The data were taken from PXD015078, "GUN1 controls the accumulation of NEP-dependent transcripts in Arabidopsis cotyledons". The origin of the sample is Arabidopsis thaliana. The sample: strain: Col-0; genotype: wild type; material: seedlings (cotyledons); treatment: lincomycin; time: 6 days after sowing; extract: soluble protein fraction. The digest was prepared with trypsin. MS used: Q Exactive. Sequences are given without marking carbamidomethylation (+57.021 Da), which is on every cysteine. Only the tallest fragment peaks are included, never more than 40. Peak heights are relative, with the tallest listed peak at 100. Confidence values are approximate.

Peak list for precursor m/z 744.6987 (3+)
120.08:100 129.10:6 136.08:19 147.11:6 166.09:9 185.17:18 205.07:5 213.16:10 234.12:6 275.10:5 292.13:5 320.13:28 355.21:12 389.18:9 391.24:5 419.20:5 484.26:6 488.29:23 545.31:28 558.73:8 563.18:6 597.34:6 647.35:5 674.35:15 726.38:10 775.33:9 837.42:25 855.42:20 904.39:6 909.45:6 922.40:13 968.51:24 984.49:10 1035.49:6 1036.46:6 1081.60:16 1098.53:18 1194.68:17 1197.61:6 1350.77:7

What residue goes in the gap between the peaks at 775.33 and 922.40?
A gap of 147.07 fits phenylalanine (F), residue mass 147.07.

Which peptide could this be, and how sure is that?
  IVTCGEDFLVNFYEGPPFK - almost certain

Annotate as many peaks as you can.
120.08 [immonium F]; 129.10 [y1-H2O]; 136.08 [immonium Y]; 147.11 [y1]; 185.17 [a2]; 213.16 [b2]; 488.29 [y4]; 545.31 [y5]; 674.35 [y6]; 775.33 [b7]; 837.42 [y7]; 904.39 [b8-H2O]; 922.40 [b8]; 984.49 [y8]; 1035.49 [b9]; 1098.53 [y9]; 1197.61 [y10]

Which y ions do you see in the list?
y1, y4, y5, y6, y7, y8, y9 and y10.